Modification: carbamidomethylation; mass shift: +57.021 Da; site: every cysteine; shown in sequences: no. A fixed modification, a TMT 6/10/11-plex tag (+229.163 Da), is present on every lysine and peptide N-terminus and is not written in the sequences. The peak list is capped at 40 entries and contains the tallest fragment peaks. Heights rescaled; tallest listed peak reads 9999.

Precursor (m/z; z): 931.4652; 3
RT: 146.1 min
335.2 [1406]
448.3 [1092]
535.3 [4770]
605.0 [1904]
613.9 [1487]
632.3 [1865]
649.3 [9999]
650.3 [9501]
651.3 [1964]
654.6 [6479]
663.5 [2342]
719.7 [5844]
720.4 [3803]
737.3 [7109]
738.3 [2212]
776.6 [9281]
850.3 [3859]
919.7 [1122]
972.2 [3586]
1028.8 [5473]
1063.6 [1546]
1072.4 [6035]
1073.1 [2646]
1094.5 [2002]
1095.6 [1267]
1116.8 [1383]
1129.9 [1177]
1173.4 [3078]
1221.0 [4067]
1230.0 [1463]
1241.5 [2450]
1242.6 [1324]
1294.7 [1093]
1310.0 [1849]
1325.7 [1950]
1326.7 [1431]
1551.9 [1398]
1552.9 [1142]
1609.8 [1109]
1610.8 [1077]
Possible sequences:
* ACSTPPGPQTVLIFDELSDSLCR	90%
Mods: only the fixed ones; Formula: C117[13C]4H195N30[15N]O40S2; Calculated mass: 2791.3724 Da; Precursor error: +0.5 ppm; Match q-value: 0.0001; Protein match: Mitochondrial intermediate peptidase (MIPEP, Q99797); Species: Homo sapiens; Neutral mass: 2791.374 Da
Explained peaks:
335.2 [1406] <y2>
448.3 [1092] <y3>
535.3 [4770] <y4>
605.0 [1904] <unassigned>
613.9 [1487] <b10^2+>
632.3 [1865] <y5-H2O>
649.3 [9999] <b4>
650.3 [9501] <y5>
651.3 [1964] <y5 13C>
654.6 [6479] <b11-H2O^2+>
663.5 [2342] <b11^2+>
719.7 [5844] <b12^2+>
720.4 [3803] <unassigned>
737.3 [7109] <y6>
738.3 [2212] <y6 13C>
776.6 [9281] <b13^2+>
850.3 [3859] <y7 or b14^2+>
919.7 [1122] <unassigned>
972.2 [3586] <b16^2+>
1028.8 [5473] <b17^2+>
1063.6 [1546] <unassigned>
1072.4 [6035] <b18^2+ or y19^2+>
1073.1 [2646] <unassigned>
1094.5 [2002] <y9>
1095.6 [1267] <y9 13C>
1116.8 [1383] <unassigned>
1129.9 [1177] <b19^2+>
1173.4 [3078] <b20^2+>
1221.0 [4067] <unassigned>
1230.0 [1463] <b21^2+>
1241.5 [2450] <y10>
1242.6 [1324] <y10 13C>
1294.7 [1093] <unassigned>
1310.0 [1849] <b22^2+>
1325.7 [1950] <b11>
1326.7 [1431] <b11 13C>
1551.9 [1398] <b13>
1552.9 [1142] <b13 13C>
1609.8 [1109] <unassigned>
1610.8 [1077] <unassigned>

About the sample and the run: Organism(s): Homo sapiens. Recorded for this sample: fraction: 5. Enzymatic digestion was performed using trypsin. Mass spectrometer Orbitrap Fusion Lumos, fragmentation CID. Low-resolution MS/MS; allow 0.5 m/z on fragment masses.